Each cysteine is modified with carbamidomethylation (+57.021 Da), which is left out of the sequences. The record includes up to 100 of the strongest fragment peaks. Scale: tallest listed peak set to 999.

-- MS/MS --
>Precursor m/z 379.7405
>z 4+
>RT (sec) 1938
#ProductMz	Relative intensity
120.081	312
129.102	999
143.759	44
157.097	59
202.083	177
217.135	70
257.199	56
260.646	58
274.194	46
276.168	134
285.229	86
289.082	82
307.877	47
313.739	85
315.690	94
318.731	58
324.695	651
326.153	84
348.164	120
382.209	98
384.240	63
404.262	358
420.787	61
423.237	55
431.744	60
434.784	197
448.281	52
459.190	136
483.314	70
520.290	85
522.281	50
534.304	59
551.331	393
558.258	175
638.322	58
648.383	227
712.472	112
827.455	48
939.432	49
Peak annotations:
404.262,y3
551.331,y4
276.168,y4(2+)
648.383,y5
324.695,y5(2+)
382.209,y6(2+)
431.744,y7(2+)
157.097,b2
434.784,b8(2+)
483.314,b9(2+)
534.304,y4-17
315.690,y5-18(2+)
318.731,b6-18(2+)
129.102,a2
257.199,a3
120.081,Imm-F
Shortlist:
* GVKKKIVDPFTRK (99%)
Mods: none
Theoretical neutral mass: 1514.9297 Da
Error: +2.1 ppm
Explained intensity: 67%
Cleavages seen: 6 of 12
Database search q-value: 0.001
Taxon: Trichoplusia ni
Observed mass: 1514.933 Da
Specificity: one end was not made by the enzyme
Stretches of unproven order: G1-V2, K3-I6, T11-K13

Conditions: The sample was sourced from Trichoplusia ni. Enzyme used for proteolysis: Asp-N. Acquired on Orbitrap Exploris 480 with HCD.